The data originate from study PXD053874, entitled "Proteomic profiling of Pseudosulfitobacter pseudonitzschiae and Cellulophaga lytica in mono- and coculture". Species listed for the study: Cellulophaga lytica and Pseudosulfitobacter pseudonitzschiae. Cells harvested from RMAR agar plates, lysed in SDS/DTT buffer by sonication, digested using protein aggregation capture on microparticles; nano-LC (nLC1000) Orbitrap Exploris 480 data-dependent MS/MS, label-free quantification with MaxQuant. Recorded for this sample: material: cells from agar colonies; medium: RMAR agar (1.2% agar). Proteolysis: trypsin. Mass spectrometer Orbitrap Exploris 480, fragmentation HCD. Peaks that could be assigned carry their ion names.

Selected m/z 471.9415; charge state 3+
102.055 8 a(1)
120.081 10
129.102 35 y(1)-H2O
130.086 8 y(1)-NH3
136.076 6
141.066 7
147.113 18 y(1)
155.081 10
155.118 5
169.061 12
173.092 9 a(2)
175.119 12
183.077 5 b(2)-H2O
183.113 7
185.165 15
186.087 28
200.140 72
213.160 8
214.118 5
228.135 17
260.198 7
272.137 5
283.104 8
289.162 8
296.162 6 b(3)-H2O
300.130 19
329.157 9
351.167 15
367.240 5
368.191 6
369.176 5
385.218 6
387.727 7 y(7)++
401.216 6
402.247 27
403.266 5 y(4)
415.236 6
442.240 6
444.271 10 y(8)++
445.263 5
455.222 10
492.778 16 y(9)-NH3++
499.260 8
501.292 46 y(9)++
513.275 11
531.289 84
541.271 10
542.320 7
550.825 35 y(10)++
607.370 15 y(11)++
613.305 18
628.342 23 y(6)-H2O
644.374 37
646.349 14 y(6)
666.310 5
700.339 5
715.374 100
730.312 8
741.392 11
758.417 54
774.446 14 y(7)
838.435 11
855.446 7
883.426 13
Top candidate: EALVNLKNEGAKK [firm]
Mods: none; Precursor error: +2.8 ppm; Cleavages seen: 8 of 12; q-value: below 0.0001; Neutral mass: 1412.803 Da
Further peaks fit a co-eluting peptide: ANNIELNR, charge 2, m/z 472.25; its peaks: y(1) 175.12, b(2) 186.09, y(2) 289.16, b(3) 300.13, y(3) 402.25, y(4) 531.29, y(5) 644.37, y(6) 758.42